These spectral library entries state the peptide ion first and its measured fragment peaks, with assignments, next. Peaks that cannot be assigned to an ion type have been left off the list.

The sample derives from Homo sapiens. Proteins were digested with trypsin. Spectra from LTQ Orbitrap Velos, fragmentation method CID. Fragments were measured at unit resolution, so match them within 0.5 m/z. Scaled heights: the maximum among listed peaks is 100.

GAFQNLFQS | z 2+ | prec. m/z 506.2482
(234.1, 18) <y_2>
(276.2, 12) <b_3>
(381.3, 80) <y_3>
(382.2, 17) <y_3 M+1>
(404.3, 37) <b_4>
(405.3, 8) <b_4 M+1>
(494.3, 29) <y_4>
(495.4, 7) <y_4 M+1>
(497.1, 100) <precursor-18(2+)>
(518.2, 23) <b_5>
(519.3, 7) <b_5 M+1>
(591.4, 3) <y_5-17>
(608.4, 38) <y_5>
(609.3, 13) <y_5 M+1>
(614.3, 12) <b_6-17>
(615.4, 6) <b_6-17 M+1>
(631.4, 97) <b_6>
(632.4, 31) <b_6 M+1>
(736.5, 5) <y_6>
(761.5, 9) <b_7-17>
(762.5, 4) <b_7-17 M+1>
(778.6, 36) <b_7>
(779.5, 13) <b_7 M+1>
(889.6, 3) <b_8-17>
(906.6, 33) <b_8>
(907.6, 17) <b_8 M+1>
Confidence: firm